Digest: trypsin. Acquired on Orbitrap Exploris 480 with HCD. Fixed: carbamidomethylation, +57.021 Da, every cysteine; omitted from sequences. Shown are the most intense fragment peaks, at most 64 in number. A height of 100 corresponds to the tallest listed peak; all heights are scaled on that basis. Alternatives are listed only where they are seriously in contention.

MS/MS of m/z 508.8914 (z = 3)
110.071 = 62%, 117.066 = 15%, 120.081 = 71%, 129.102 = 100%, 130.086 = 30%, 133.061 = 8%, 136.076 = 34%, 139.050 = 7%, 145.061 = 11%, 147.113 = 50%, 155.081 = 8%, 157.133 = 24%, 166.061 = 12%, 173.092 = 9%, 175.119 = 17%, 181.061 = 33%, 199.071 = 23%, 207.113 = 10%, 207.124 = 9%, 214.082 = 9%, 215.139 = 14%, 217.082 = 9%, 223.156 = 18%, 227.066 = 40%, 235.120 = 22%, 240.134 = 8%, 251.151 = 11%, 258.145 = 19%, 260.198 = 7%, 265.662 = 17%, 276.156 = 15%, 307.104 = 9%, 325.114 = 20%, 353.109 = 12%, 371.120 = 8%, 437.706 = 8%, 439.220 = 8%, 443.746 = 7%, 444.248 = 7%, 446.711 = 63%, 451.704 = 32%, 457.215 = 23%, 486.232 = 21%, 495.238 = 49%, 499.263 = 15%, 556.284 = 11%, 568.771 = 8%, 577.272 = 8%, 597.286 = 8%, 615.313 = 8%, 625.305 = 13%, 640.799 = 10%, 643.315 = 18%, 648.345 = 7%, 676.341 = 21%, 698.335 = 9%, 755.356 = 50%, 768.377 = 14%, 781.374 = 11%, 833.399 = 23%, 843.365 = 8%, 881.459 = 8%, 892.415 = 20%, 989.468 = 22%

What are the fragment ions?
147.11: y1 | 276.16: y2 | 439.22: y3 | 597.29: y5 | 698.34: y6 | 755.36: y7 | 892.42: y8 | 446.71: y8(2+) | 989.47: y9 | 495.24: y9(2+) | 568.77: y10(2+) | 640.80: y12(2+) | 129.10: y1-H2O | 130.09: y1-NH3 | 258.15: y2-H2O | 437.71: y8-H2O(2+) | 486.23: y9-H2O(2+) | 227.07: b2-H2O | 371.12: b4-H2O | 217.08: a2 | 117.07: internal GS-CO | 145.06: internal GS | 207.12: internal PH-CO | 235.12: internal PH | 110.07: Imm-H | 120.08: Imm-F | 136.08: Imm-Y

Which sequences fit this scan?
  EDGSFPHGTSAYEK | 99%